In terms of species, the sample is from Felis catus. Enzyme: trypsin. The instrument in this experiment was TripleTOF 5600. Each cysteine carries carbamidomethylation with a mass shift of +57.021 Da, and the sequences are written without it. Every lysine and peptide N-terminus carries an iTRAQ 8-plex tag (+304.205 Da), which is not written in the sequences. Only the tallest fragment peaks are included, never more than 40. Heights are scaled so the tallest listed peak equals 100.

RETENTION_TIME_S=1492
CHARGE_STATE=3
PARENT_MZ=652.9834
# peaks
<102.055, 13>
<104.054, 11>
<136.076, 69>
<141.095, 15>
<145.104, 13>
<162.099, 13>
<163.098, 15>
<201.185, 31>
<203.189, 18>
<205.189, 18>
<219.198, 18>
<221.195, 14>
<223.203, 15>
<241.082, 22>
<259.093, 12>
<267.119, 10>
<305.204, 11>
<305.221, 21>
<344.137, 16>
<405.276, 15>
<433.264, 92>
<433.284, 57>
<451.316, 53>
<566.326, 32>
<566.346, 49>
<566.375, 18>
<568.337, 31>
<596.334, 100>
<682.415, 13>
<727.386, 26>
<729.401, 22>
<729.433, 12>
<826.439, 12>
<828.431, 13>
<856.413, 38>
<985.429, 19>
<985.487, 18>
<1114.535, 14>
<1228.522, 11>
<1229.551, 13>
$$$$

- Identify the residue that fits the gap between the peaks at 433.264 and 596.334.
  The separation is 163.070, consistent with tyrosine (Y) at residue mass 163.063.

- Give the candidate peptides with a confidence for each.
  QYMEEENYDK (99%)

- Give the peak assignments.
  b2 = 596.334 | b1 = 433.264 | imm. Y = 136.076 | y1 = 451.316 | y2 = 566.346 | b4 = 856.413 | a2 = 568.337 | b3 = 727.386 | internal EE-H2O = 241.082 | y3 = 729.401 | a1 = 405.276 | imm. E = 102.055 | y4-NH3 = 826.439 | internal EE = 259.093 | imm. M = 104.054 | b7 = 1228.522

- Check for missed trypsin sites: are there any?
  Missed sites: 0.

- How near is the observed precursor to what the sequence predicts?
  Calculated m/z 652.9871 implies an error of -5.7 ppm.

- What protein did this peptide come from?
  Translocase of outer mitochondrial membrane 70 (TOMM70, A0ABI7X7H0), residues 304 to 313.

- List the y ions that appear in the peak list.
  y1, y2 and y3.